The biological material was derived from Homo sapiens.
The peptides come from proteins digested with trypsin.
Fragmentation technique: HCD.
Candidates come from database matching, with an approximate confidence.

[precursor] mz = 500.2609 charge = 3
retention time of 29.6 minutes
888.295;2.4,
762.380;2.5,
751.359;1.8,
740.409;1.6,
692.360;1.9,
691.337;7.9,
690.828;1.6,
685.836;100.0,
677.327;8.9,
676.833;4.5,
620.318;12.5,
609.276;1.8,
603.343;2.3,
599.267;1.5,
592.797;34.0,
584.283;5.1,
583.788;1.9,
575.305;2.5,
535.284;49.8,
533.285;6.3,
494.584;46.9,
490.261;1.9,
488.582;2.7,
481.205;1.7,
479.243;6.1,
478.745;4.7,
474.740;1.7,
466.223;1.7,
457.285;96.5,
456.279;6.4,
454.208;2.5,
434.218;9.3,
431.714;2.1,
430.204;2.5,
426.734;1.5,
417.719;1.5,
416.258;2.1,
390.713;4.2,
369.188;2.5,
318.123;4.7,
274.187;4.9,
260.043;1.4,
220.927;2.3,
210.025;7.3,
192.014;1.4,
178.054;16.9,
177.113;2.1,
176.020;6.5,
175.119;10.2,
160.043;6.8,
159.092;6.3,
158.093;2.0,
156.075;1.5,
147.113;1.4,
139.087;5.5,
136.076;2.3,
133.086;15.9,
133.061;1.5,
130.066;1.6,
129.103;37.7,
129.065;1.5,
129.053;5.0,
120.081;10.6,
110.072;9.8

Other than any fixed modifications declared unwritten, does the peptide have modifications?
Yes. The peptide carries the following: carbamidomethylation on H5 and carbamidomethylation on C11.

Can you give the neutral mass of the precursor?
It is 1497.761 Da, since (m/z − 1.00728) × 3 gives that value.

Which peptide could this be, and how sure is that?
{"KWDLH[Carbamidomethyl]AASVVC[Carbamidomethyl]R": 0.90}

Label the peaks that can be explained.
{"H immonium": 110.072, "b2 2+": 158.093, "W immonium": 159.092, "y1": 175.119, "y2-NH3": 318.123, "b5 2+": 369.188, "b3": 430.204, "b7-NH3 2+": 431.714, "y3": 434.218, "b8-H2O 2+": 474.740, "y8 2+": 478.745, "parent-NH3 3+": 494.584, "y4": 533.285, "y9 2+": 535.284, "y10-H2O 2+": 583.788, "y10-NH3 2+": 584.283, "y10 2+": 592.797, "int WDLH[Carbamidomethyl]": 609.276, "y5": 620.318, "y11-H2O 2+": 676.833, "y11-NH3 2+": 677.327, "y11 2+": 685.836, "y7": 762.380}

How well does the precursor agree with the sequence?
Theoretical m/z = 500.2576, thus error = +6.5 ppm.

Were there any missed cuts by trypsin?
1, after K1.

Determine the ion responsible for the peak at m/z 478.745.
The annotation at m/z 478.745 is y8 2+, which stands for the last 8 residues (HAASVVCR), charge 2+.

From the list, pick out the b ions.
b2, b3 and b5.